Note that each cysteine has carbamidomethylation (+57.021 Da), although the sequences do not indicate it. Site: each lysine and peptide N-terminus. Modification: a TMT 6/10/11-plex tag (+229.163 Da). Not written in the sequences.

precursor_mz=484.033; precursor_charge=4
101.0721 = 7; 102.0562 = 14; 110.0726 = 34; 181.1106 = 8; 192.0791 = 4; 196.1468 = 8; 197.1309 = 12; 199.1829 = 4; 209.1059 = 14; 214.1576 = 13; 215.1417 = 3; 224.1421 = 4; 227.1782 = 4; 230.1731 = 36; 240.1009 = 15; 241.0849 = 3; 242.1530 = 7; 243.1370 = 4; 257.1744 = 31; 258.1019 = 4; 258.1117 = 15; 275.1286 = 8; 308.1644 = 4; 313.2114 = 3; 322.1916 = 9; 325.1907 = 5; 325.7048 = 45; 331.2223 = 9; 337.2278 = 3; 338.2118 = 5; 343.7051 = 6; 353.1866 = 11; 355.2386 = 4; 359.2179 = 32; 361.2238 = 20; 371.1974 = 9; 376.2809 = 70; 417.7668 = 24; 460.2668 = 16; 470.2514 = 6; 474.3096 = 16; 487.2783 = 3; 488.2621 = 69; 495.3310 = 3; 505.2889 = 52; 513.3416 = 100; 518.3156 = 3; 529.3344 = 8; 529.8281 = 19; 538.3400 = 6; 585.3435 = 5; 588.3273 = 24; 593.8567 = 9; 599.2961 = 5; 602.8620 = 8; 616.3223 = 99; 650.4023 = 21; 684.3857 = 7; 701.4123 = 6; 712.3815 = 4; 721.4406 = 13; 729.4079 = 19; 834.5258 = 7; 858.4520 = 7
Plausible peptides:
  EEQLEQILAHHK [99%]
Bonds covered: 11 of 11 | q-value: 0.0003 | Protein's organism: Desulfitobacterium hafniense | Measured neutral mass: 1932.103 Da
Fragment matches:
| m/z | ion |
|---|---|
| 101.0721 | Q immonium |
| 102.0562 | E immonium |
| 110.0726 | H immonium |
| 181.1106 | AH-CO internal |
| 199.1829 | IL-CO internal |
| 209.1059 | AH internal |
| 214.1576 | QL-CO internal |
| 215.1417 | LE-CO internal |
| 227.1782 | IL internal |
| 230.1731 | whole tag |
| 240.1009 | EQ-H2O internal |
| 242.1530 | QL internal |
| 243.1370 | LE internal |
| 257.1744 | y2 2+ |
| 258.1117 | EQ internal |
| 275.1286 | HH internal |
| 322.1916 | LAH internal |
| 325.7048 | y3 2+ |
| 331.2223 | a1 |
| 353.1866 | EQL-H2O internal |
| 355.2386 | QIL internal |
| 359.2179 | b1 |
| 361.2238 | y4 2+ |
| 371.1974 | EQL internal |
| 376.2809 | y1 |
| 417.7668 | y5 2+ |
| 460.2668 | a2 |
| 470.2514 | b2-H2O |
| 474.3096 | y6 2+ |
| 488.2621 | b2 |
| 495.3310 | y2-H2O |
| 513.3416 | y2 |
| 529.8281 | y7-NH3 2+ |
| 538.3400 | y7 2+ |
| 588.3273 | a3 |
| 593.8567 | y8-H2O 2+ |
| 599.2961 | b3-NH3 |
| 602.8620 | y8 2+ |
| 616.3223 | b3 |
| 650.4023 | y3 |
| 701.4123 | a4 |
| 712.3815 | b4-NH3 |
| 721.4406 | y4 |
| 729.4079 | b4 |
| 834.5258 | y5 |
| 858.4520 | b5 |

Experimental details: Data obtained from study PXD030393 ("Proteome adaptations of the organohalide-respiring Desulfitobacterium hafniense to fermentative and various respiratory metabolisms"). Sample: Desulfitobacterium hafniense DCB-2. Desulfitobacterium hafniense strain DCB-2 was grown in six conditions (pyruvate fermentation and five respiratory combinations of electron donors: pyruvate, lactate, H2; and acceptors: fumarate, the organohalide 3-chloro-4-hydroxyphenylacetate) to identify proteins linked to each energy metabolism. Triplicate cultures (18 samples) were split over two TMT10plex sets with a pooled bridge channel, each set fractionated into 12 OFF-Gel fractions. Experimental condition: strain: DCB-2; material: cells; extract: OFF-Gel peptide fraction; fraction: 05. The digesting enzyme was trypsin. For these measurements the instrument was Orbitrap Fusion Lumos and fragmentation was done by HCD.